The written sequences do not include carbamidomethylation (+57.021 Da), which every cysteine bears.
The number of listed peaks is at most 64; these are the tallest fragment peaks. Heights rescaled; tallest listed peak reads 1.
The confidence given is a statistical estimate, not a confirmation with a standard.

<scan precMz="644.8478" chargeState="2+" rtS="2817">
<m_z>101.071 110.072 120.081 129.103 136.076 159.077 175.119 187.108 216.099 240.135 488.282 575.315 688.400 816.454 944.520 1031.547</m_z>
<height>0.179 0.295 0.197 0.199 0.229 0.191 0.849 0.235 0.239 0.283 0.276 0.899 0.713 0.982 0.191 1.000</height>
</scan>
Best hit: ASVSQQLSALER [very strong, 99%]
Modifications: none | Elemental formula: C53H93N17O20 | Theoretical neutral mass: 1287.6783 Da | Error: +2.1 ppm | Explained intensity: 87% | Cleavages seen: 8 of 11 | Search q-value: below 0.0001 | Neutral mass: 1287.681 Da | Residues whose order the peaks leave open: A1-S2, A9-E11
Ion assignments: 175.119 y1; 488.282 y4; 575.315 y5; 688.400 y6; 816.454 y7; 944.520 y8; 1031.547 y9; 159.077 b2; 240.135 b3-H2O; 187.108 int SV; 216.099 int SQ; 101.071 immonium Q

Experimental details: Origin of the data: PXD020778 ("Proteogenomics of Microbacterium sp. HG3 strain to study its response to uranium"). Sample species: Microbacterium sp. Conditions of this sample: strain: HG3. The peptides come from proteins digested with trypsin. For these measurements the instrument was Q Exactive HF.